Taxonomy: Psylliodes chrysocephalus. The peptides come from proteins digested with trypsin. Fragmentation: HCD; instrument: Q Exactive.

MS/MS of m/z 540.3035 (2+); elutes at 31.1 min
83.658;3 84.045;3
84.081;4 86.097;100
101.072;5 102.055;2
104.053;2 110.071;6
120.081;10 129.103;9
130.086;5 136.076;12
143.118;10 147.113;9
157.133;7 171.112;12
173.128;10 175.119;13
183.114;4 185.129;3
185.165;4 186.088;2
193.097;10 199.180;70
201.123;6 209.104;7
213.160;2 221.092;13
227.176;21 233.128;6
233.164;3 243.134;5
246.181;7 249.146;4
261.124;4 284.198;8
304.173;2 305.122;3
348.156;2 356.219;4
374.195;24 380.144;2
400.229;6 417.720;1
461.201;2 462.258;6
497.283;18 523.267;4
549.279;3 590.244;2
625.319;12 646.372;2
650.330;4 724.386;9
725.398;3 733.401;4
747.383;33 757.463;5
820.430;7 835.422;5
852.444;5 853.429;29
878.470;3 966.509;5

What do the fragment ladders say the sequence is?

Precursor record: m/z 540.3035 | charge 2+ | neutral mass 1078.592 Da.

y series | from C-terminus | start H2O + H+ (19.018):
y1 147.113: +128.095 = K
y2 246.181: +99.068 = V
y4 462.258: +216.077 = perhaps D + T, or E + S (order unknown)
y5 625.319: +163.061 = Y
y6 724.386: +99.067 = V
y7 853.429: +129.043 = tentatively E
y8 966.509: +113.080 = L/I
Difference between MH+ and the last y ion: 113.09 = L/I

Reading from the N-terminal end, the b series starts at a proton (1.007):
b2 227.176: +226.169 = tentatively L/I + L/I
b3 356.219: +129.043 = tentatively E

Reading, N- to C-terminus: LL[129.043 Da]VY[216.077 Da]VK (unresolved stretches are given as masses). L stands for leucine or isoleucine, which have the same mass.

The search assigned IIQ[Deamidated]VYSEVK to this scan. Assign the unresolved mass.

129.043 Da is Q[Deamidated], whose residues add up to 129.043.
216.077 Da is SE, whose residues add up to 216.075.
The whole peptide comes to 1078.591 Da, against 1078.592 measured.

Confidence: almost certain, 99%
Explained peaks: imm L/I at 86.097, a2 at 199.180, y7 at 853.429, b2 at 227.176, imm Y at 136.076, y5 at 625.319, y1-H2O at 129.103, y6 at 724.386, y1 at 147.113, y2 at 246.181, y4 at 462.258, y7-H2O at 835.422, y8 at 966.509, y1-NH3 at 130.086, int IQ[Deamidated] at 243.134, b3 at 356.219, imm K-NH3 at 84.081, imm E-H2O at 84.045, int YSE at 380.144, imm E at 102.055